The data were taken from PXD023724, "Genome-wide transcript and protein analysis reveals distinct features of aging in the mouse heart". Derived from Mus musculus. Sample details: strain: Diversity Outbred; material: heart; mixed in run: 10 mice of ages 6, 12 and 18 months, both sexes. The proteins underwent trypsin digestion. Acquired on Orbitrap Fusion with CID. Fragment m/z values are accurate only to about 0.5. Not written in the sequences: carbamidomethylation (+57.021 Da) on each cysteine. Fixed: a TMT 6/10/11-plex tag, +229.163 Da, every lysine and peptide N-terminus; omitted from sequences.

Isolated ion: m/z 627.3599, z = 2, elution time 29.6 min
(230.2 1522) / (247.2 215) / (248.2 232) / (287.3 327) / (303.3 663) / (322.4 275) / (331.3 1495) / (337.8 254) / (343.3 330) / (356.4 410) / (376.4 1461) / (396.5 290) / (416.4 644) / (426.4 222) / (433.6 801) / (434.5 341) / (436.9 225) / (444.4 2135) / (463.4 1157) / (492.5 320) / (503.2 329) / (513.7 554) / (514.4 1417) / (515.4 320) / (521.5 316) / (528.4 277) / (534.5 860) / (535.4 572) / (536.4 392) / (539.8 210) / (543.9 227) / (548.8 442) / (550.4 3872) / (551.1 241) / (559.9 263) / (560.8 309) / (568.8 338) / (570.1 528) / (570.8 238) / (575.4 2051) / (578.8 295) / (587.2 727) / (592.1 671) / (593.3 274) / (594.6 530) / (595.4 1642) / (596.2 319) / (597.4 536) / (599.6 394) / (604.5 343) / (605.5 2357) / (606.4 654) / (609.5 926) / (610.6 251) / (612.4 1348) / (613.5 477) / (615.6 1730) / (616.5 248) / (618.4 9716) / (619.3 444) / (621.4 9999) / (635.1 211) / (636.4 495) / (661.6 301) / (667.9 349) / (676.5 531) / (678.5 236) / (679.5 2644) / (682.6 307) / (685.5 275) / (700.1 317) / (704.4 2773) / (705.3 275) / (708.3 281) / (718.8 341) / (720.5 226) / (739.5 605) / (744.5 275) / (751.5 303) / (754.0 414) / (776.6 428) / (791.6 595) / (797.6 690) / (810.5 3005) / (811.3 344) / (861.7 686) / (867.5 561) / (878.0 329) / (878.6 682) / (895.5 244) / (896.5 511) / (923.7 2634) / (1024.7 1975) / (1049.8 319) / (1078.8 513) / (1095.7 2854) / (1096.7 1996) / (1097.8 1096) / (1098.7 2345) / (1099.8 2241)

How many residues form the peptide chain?
It contains 7 residues.

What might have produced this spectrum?
TLMESSK
Match confidence: 0.99

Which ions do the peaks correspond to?
303.3	a1
331.3	b1
376.4	y1
416.4	a2
426.4	b2-H2O
444.4	b2
463.4	y2
550.4	y3
575.4	b3
618.4	prec-H2O++
679.5	y4
704.4	b4
705.3	b4 M+1
791.6	b5
810.5	y5
811.3	y5 M+1
878.6	b6
923.7	y6